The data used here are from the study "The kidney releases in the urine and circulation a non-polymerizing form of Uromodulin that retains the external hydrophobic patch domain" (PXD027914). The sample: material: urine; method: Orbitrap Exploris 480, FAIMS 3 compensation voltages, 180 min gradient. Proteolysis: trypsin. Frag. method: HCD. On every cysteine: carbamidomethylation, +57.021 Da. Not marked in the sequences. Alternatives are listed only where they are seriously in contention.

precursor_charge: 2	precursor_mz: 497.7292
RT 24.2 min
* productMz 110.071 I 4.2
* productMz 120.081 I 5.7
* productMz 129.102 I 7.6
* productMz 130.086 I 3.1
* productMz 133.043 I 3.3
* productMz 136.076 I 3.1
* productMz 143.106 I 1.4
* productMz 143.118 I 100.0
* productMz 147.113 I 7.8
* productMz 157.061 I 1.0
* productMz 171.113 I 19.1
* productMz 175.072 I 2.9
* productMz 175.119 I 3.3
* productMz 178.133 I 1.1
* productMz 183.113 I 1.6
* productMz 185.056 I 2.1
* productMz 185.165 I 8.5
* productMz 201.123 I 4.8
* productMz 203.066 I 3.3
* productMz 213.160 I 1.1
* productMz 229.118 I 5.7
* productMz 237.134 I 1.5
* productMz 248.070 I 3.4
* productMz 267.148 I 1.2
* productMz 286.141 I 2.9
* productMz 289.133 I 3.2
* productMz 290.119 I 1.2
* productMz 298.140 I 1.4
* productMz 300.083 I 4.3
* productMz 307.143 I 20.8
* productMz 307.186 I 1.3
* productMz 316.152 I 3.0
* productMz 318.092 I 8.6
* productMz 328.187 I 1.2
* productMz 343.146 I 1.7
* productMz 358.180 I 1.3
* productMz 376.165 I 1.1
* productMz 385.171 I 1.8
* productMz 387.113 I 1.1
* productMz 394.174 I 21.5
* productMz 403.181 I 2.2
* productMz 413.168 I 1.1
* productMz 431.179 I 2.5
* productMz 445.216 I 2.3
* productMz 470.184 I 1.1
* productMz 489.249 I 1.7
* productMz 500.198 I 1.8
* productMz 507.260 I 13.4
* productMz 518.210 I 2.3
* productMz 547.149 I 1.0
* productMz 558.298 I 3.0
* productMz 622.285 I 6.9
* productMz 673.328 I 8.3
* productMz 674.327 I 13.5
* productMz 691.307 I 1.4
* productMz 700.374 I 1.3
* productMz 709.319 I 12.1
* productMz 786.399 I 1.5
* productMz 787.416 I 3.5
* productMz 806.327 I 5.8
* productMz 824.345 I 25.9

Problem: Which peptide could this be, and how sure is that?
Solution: GLDSDLSCK (almost certain, 99%)

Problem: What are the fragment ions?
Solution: 143.12 (a2), 824.35 (y7), 394.17 (y3), 307.14 (y2), 171.11 (b2), 507.26 (y4), 709.32 (y6), 318.09 (internal DSD), 147.11 (y1), 129.10 (y1-H2O), 622.29 (y5), 229.12 (internal LD), 201.12 (internal LS), 300.08 (internal DSD-H2O), 248.07 (internal SC), 203.07 (internal DS), 133.04 (imm(C(cam))), 289.13 (y2-H2O), 130.09 (y1-NH3), 316.15 (internal LDS), 175.07 (internal DS-CO), 286.14 (b3), 431.18 (internal LDSD), 403.18 (internal SDLS), 185.06 (internal DS-H2O), 489.25 (y4-H2O), 183.11 (internal LS-H2O), 298.14 (internal LDS-H2O), 691.31 (y6-H2O), 290.12 (y2-NH3), 376.17 (y3-H2O), 470.18 (b5-H2O)

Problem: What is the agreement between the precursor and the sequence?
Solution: Referenced to the computed m/z of 497.7291, the error is +0.1 ppm.

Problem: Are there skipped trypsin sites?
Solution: Missed cleavages: none.